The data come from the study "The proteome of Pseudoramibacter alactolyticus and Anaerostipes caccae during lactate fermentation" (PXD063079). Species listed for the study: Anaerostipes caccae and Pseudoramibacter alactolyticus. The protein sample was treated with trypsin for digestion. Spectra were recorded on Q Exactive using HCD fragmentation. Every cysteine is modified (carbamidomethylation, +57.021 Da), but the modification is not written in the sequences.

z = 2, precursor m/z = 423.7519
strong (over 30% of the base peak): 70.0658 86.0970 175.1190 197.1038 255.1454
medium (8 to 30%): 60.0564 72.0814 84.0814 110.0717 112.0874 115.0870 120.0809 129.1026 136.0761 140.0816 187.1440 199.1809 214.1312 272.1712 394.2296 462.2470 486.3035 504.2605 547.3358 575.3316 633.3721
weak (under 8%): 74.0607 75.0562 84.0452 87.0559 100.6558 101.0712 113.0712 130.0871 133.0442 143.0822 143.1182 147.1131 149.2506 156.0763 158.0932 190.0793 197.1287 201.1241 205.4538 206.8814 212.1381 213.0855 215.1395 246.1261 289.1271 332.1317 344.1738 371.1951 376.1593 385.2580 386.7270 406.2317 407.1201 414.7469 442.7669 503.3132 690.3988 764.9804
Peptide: GRFTLPR
Reliability: very strong, 99%
PTMs: none; Elemental formula: C38H63N13O9; Share of listed intensity explained: 62%; Backbone bonds with an ion: 5 of 6; Organism: Anaerostipes caccae
Matched peaks:
immonium P 70.0658
immonium T 74.0607
immonium L/I 86.0970
immonium R-NH3 112.0874
immonium F 120.0809
y1-NH3+ 158.0932
y1+ 175.1190
int. TL-CO 187.1440
b2-NH3+ 197.1038
int. TL-H2O 197.1287
b2+ 214.1312
int. TL 215.1395
y2-NH3+ 255.1454
y2+ 272.1712
b3-NH3+ 344.1738
y3+ 385.2580
y6-NH3++ 386.7270
precursor-H2O++ 414.7469
b4+ 462.2470
y4+ 486.3035
a5+ 547.3358
b5+ 575.3316
y5+ 633.3721